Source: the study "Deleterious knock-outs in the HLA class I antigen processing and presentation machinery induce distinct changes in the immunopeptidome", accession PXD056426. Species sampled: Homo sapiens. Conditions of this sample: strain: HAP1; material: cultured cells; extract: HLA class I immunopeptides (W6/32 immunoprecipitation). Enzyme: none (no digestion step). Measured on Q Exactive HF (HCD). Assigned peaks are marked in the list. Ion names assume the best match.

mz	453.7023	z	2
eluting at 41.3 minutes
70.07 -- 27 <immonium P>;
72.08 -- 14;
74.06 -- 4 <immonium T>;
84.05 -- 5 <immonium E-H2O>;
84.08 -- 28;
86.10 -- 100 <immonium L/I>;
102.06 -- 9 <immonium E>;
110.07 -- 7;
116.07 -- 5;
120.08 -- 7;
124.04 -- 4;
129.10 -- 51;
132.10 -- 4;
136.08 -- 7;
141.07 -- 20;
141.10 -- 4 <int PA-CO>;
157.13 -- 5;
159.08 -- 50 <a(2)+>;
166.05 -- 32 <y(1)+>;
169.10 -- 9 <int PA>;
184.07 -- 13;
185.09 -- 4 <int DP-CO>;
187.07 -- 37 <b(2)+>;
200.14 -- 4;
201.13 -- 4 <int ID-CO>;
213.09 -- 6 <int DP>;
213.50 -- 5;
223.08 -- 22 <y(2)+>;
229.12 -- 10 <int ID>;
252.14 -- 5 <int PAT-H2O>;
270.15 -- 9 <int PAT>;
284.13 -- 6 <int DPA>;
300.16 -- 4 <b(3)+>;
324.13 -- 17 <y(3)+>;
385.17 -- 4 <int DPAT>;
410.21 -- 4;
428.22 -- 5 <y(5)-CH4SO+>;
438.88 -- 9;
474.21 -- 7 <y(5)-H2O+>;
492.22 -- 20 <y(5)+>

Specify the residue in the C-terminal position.
Methionine (M)

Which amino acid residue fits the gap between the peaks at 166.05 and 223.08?
Spacing 57.03 -> glycine (G), residue mass 57.02.

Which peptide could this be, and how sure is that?
GEIDPATGM[+15.9949]
Estimated probability: 0.99
Competing matches: none

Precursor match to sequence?
The calculated m/z is 453.6973, so the error is +11.0 ppm.

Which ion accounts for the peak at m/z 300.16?
m/z: 300.16 | Ion: b(3)+ | Description: the first 3 residues (GEI), charge 1+

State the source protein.
6-pyruvoyl tetrahydrobiopterin synthase (PTS, Q03393), residues 61 to 69.